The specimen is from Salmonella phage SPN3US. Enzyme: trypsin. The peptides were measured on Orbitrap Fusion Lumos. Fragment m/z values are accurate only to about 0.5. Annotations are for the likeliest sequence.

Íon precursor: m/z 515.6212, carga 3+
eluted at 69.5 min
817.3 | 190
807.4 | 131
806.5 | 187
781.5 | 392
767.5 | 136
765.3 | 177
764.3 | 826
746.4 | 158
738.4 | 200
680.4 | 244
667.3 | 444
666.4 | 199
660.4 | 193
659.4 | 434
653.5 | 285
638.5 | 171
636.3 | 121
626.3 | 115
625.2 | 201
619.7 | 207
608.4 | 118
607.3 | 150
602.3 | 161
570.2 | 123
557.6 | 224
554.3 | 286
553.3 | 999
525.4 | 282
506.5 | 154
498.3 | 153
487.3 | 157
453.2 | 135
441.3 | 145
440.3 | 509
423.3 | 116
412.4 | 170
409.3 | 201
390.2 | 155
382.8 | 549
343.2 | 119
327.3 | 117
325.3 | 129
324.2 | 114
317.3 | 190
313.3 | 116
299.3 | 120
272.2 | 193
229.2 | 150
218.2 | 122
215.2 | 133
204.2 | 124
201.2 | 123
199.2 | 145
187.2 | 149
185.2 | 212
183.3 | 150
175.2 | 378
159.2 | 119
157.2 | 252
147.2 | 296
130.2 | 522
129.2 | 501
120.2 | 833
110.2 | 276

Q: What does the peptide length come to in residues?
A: 13 residues in total.

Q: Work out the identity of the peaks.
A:
147.2	y1 +K
204.2	y3^2+ +EM
570.2	y4 +Y
667.3	y5 +P
764.3	y6 +P
382.8	y6^2+
327.3	b3 +RGL
781.5	b7
390.2	y3-NH3
129.2	a1
525.4	a5
440.3	y7^2+ or b4
553.3	b5 or y9^2+
666.4	b6 or y11^2+
765.3	y6 iso1

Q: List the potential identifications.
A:
- RGLILIDPPYEMK	high

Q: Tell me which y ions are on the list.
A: y1, y3, y4, y5 and y6.

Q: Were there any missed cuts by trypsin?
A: The number of missed sites is 1: after R1.